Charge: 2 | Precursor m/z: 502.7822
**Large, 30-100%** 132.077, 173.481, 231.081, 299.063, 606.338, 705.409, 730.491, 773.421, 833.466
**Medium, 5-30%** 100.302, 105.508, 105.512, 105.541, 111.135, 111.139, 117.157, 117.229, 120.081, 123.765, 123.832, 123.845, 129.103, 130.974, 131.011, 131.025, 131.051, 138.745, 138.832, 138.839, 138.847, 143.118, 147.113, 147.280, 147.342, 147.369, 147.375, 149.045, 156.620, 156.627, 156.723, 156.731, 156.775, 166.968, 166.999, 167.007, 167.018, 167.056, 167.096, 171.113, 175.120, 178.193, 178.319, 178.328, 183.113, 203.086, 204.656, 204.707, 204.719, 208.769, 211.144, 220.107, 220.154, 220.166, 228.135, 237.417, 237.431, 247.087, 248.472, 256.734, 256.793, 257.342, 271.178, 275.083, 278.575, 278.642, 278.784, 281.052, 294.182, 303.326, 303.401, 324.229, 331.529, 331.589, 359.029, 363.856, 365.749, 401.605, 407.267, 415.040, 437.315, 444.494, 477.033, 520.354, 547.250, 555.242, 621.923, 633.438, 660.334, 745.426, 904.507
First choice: NC[+57.0215]PLIIFK
Certainty: 0.90
Mods: carbamidomethylation on C2; Formula: C47H77N11O11S; Calculated monoisotopic mass: 1003.5525 Da; Mass error: -2.6 ppm; Share of listed intensity explained: 15%; Source protein: DUF169 domain-containing protein (DVU_0186, Q72FM7); Species: Nitratidesulfovibrio vulgaris; Order not shown by the fragments: N1-C2
What each peak is: 120.081 (F immonium) | 129.103 (y1-H2O) | 147.113 (y1) | 247.087 (a2) | 275.083 (b2) | 294.182 (y2) | 365.749 (y6 2+) | 407.267 (y3) | 520.354 (y4) | 633.438 (y5) | 730.491 (y6)
Apparently also in the isolation window: VAGAVGFNLR, 2+, precursor 502.29. Ions: 171.113 (b2) | 175.120 (y1) | 228.135 (b3) | 606.338 (y5) | 705.409 (y6) | 833.466 (y8) | 904.507 (y9)

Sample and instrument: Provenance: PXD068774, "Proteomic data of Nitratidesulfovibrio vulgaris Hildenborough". Taxonomy: Nitratidesulfovibrio vulgaris str. Hildenborough. Conditions of this sample: strain: Hildenborough DSM 644; material: whole cell pellet; treatment: no sulfamethoxazole; dose: 0 µM; medium: hydrogen, acetate, sulfate; time: day 31, late stationary phase; extract: tryptic digest of crude extract. The protease used was trypsin. Which instrument and fragmentation? Orbitrap Fusion and HCD.